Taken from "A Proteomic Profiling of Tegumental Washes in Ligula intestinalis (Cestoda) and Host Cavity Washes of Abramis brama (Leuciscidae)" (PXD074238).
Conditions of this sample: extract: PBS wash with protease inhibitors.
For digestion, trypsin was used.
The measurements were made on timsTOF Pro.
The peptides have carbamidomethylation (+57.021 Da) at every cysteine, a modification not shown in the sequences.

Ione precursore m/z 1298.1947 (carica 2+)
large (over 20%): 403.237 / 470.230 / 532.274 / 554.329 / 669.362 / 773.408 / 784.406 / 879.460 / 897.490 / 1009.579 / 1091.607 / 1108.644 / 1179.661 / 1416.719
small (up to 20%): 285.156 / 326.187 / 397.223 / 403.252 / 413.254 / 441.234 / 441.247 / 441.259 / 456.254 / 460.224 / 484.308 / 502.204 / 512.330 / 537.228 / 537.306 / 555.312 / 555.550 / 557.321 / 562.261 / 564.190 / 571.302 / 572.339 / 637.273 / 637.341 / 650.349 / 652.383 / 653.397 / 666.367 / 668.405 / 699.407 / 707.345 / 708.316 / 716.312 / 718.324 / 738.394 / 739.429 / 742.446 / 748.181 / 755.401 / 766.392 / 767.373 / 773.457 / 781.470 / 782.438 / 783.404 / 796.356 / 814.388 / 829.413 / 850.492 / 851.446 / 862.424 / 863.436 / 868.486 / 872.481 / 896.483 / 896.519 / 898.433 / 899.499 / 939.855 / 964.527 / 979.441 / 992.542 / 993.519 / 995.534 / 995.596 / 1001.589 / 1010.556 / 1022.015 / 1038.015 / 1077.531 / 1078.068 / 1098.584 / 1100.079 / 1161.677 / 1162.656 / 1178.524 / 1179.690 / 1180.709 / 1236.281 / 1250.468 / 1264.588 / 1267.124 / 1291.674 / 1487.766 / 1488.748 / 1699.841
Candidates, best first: {"INNVIDNLIVAPGNFEVQIEEVR": 0.99}
Mods: none
Calculated mass: 2594.3704 Da
Explained intensity: 45%
Observed mass: 2594.375 Da
Labelled peaks: y3 at 403.24; y4 at 532.27; y6 at 773.41; y7 at 872.48; y12 at 1416.72; y13 at 1487.77; y19^2 at 1078.07; b4 at 441.25; b5 at 554.33; b6 at 669.36; b7 at 783.40; b8 at 896.48; b9 at 1009.58; b10 at 1108.64; b11 at 1179.66; y6-18 at 755.40; b5-17 at 537.31; b8-17 at 879.46; b9-17 at 992.54; b10-17 at 1091.61; b11-18 at 1161.68; b11-17 at 1162.66; a4 at 413.25; a8 at 868.49